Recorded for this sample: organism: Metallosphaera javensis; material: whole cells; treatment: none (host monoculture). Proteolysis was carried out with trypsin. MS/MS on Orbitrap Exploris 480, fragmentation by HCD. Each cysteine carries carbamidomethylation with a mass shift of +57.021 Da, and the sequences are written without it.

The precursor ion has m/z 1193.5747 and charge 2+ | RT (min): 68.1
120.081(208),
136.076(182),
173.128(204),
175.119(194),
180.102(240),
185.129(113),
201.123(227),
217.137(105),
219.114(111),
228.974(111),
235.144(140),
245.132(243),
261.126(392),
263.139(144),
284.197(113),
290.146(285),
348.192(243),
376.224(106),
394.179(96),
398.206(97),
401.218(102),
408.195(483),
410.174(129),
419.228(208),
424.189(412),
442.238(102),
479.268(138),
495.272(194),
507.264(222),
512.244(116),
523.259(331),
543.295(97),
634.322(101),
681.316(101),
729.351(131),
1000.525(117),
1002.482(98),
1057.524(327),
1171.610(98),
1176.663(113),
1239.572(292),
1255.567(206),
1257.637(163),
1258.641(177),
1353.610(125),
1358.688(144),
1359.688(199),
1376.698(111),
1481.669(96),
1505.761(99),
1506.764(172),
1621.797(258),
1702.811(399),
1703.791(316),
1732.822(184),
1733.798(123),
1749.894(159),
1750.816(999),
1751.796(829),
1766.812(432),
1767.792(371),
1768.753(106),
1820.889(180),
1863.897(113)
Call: LM(ox)YVIPTAQNPAGTTMYLDDR
Est. probability: 0.99
Could also be: nothing close
Mods: oxidation on M2; Chemical formula: C104H164N26O34S2; Bond coverage: 10 of 20; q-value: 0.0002; Measured neutral mass: 2385.135 Da; Order not shown by the fragments: L1-M2, P6-A8, P11-M16, Y17-D19
Marked peaks:
136.08 → imm Y
175.12 → y1
261.13 → b2
290.15 → y2
376.22 → YVI internal
398.21 → PTAQ internal
408.20 → MYL internal
410.17 → M(ox)YV internal
424.19 → b3
512.24 → PTAQN internal
523.26 → b4
681.32 → y5
1239.57 → y11
1353.61 → y12
1481.67 → y13
1733.80 → y16-NH3
1750.82 → y16
1863.90 → y17